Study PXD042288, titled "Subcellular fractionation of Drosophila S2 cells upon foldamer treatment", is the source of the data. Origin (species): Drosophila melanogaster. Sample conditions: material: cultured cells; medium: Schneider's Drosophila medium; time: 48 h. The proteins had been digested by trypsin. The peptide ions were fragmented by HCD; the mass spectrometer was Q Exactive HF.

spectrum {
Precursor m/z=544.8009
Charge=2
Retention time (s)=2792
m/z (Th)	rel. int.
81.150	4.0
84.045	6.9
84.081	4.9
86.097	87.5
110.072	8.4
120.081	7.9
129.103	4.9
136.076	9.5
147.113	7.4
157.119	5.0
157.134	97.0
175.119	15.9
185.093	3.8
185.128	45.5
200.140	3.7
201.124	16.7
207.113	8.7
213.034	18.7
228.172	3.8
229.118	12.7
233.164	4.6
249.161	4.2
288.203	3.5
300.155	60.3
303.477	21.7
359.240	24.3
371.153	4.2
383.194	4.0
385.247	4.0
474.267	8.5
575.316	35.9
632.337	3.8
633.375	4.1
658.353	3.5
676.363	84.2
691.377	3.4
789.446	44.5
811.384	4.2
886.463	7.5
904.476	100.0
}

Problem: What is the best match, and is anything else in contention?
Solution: ALDLTTDALR
ID confidence: 0.99

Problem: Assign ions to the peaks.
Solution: y8 = 904.48, a2 = 157.13, immonium L/I = 86.10, y6 = 676.36, b3 = 300.16, b2 = 185.13, y7 = 789.45, y5 = 575.32, y3 = 359.24, LD-CO internal = 201.12, y1 = 175.12, LD internal = 229.12, y4 = 474.27, y8-H2O = 886.46, y6-H2O = 658.35, y2 = 288.20

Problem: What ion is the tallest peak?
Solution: It is y8 at m/z 904.476: the last 8 residues (DLTTDALR), charge 1+.

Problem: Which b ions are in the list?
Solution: b2 and b3.